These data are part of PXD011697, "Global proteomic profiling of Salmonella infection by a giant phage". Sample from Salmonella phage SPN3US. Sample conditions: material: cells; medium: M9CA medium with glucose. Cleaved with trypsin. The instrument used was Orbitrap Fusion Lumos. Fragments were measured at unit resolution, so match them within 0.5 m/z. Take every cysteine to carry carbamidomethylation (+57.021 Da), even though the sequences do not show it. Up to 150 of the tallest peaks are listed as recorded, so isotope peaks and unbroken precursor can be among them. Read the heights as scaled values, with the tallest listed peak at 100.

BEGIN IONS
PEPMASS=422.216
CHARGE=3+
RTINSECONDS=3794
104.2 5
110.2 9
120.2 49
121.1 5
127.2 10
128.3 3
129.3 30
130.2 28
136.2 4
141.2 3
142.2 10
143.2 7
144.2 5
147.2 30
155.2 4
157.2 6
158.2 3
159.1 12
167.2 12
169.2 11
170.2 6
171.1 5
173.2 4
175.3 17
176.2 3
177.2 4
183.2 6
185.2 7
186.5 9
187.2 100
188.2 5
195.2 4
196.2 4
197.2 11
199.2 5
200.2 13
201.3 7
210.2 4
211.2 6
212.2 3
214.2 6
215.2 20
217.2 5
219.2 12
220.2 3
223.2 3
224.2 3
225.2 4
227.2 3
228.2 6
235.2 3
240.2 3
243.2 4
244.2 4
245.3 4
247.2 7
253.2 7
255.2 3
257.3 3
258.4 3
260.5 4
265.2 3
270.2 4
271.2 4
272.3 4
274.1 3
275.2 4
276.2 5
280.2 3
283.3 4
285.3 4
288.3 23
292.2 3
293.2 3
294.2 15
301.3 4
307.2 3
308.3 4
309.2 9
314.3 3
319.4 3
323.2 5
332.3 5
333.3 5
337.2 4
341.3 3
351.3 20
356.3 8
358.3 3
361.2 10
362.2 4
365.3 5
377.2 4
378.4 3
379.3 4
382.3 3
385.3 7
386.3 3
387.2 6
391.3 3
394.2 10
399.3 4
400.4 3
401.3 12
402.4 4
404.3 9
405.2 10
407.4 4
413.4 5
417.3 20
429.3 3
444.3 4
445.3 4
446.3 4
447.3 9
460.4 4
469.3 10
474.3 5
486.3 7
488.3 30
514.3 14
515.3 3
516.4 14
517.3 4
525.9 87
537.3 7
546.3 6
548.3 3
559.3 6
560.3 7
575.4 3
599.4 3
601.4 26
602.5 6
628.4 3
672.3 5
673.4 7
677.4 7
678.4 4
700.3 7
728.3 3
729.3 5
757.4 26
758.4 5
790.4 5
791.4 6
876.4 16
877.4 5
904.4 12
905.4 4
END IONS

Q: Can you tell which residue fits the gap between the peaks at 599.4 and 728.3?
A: The interval measures 128.9 and matches glutamate (E), residue mass 129.0.

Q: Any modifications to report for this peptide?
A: The answer is no.

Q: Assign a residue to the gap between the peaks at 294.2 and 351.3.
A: A residue mass of 57.0, that of glycine (G), matches the observed gap of 57.1.

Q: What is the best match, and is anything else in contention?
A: DVLRDEWGFK, firm

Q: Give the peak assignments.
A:
120.2  imm F
129.3  y1-H2O
147.2  y1
159.1  imm W
187.2  a2
197.2  b2-H2O
215.2  b2
294.2  y2
351.3  y3
469.3  y7++
525.9  y8++
599.4  b5
728.3  b6

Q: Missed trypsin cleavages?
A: Missed after R4; count 1.

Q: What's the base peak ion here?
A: m/z: 187.2 | Ion: a2 | Description: the first 2 residues (DV), charge 1+, minus CO

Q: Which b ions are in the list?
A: b2, b5 and b6.

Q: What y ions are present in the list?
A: y1, y2, y3, y7 and y8.